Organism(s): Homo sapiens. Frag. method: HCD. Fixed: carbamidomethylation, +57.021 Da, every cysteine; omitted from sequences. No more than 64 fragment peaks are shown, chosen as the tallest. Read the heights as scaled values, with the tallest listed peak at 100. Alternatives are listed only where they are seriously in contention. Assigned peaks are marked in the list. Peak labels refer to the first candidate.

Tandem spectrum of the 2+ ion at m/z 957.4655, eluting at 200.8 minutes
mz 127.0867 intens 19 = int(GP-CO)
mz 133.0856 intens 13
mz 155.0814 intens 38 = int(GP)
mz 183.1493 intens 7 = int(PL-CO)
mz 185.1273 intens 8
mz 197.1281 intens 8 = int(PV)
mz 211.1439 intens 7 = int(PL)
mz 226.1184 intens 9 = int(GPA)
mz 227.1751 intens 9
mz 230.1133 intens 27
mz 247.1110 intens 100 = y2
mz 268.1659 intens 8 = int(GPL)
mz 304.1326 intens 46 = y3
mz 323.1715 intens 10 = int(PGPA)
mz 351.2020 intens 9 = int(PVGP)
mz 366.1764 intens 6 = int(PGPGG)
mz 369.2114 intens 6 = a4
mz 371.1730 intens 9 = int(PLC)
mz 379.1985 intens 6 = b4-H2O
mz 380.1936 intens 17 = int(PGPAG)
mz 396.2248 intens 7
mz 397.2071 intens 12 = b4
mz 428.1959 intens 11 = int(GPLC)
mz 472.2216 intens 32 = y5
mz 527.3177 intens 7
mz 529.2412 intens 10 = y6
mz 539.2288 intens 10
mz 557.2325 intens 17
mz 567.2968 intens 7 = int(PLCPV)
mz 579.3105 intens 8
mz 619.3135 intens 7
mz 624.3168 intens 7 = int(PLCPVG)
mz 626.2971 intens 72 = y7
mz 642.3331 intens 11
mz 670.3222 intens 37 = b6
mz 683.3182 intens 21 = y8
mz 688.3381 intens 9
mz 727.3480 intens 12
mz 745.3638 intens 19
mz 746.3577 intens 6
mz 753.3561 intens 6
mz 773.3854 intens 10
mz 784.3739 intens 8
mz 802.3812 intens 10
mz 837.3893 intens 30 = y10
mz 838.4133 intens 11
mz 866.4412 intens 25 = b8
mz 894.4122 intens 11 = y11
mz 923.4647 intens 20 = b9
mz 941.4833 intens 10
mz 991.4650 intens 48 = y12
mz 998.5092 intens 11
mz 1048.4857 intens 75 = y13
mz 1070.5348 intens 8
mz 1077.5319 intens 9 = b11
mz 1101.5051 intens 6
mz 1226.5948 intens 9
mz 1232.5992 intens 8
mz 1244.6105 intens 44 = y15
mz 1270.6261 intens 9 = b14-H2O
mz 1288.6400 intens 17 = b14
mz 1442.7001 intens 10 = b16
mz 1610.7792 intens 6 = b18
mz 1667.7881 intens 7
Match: IEGPLCPVGPGPGGPGPAGPM (probable, 95%) or IEGPCLPVGPGPGGPGPAGPM (outside chance, 5%)
Two adjacent residues could be the other way round.
Elemental formula: C84H132N22O25S2
Theoretical neutral mass: 1912.9175 Da
Matched intensity: 75%
Cleavages seen: 12 of 20
Protein match: Far upstream element-binding protein 2 (KHSRP, Q92945)
Residues: 495-515
Measured neutral mass: 1912.916 Da
Residues the ladder does not order: I1-P4, L5-C6, P7-V8, P12-G13, P17-A18, P20-M21